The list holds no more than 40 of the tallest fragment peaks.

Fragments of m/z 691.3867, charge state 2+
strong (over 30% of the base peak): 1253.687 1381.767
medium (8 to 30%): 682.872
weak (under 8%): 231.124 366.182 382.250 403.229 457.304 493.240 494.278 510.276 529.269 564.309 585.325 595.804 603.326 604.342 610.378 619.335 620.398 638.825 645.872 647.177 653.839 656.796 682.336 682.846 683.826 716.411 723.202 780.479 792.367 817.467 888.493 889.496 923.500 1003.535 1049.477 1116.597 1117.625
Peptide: KHIDATLGSGNLR, secure
PTMs: none | Calculated monoisotopic mass: 1380.7474 Da | Precursor error: +8.3 ppm | Matched intensity: 72% | Bond coverage: 9 of 12 | Measured neutral mass: 1380.759 Da | Residues whose order the peaks leave open: G8-S9, G10-L12
Fragment assignments:
m/z 603.326: y6+
m/z 716.411: y7+ +L
m/z 817.467: y8+ +T
m/z 888.493: y9+ +A
m/z 1003.535: y10+ +D
m/z 1116.597: y11+ +I
m/z 1253.687: y12+ +H
m/z 494.278: b4+
m/z 923.500: b9+
m/z 604.342: b12++ +GNL
m/z 529.269: y5-NH3+
m/z 585.325: y6-H2O+
m/z 595.804: b12-NH3++
m/z 682.872: precursor-NH3++
m/z 1381.767: precursor+

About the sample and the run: Sample source (organism): Arabidopsis thaliana. Proteins were subjected to digestion with trypsin. Peptides were fragmented with CID and the spectra were recorded on timsTOF Pro.